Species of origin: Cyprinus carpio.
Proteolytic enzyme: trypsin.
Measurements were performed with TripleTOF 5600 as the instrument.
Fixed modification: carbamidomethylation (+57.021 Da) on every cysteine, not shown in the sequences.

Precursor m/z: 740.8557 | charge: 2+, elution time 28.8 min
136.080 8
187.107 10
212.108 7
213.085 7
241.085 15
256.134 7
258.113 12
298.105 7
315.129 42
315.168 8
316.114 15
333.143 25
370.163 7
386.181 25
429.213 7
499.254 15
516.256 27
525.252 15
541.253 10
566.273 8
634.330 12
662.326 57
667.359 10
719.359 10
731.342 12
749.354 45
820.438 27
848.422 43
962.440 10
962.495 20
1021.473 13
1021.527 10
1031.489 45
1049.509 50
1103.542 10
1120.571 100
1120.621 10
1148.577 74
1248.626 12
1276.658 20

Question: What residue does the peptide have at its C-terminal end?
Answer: G, that is, glycine.

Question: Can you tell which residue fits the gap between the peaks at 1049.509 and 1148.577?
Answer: The gap amounts to 99.068; the matching residue is valine (V) at residue mass 99.068.

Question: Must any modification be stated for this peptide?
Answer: The answer is no.

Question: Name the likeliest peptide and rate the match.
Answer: RNDLYSVNSVQEG
Confidence: secure

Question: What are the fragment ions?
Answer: 187.11 is int(SV) | 315.13 is y3-H2O | 315.17 is int(SVQ) | 316.11 is y3-NH3 | 333.14 is y3 | 386.18 is b3 | 499.25 is b4 | 516.26 is b9-H2O++ | 525.25 is b9++ | 566.27 is b10-NH3++ | 634.33 is a5 | 662.33 is b5 | 731.34 is b6-H2O | 749.35 is b6 | 848.42 is b7 | 1031.49 is b9-H2O | 1049.51 is b9 | 1120.57 is a10 | 1148.58 is b10

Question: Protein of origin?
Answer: omega-amidase (A0A8C1LXT3), residues 291 to 303 (not unique: other genes encoding it, 12).

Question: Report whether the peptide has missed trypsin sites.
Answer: n = 1; after R1.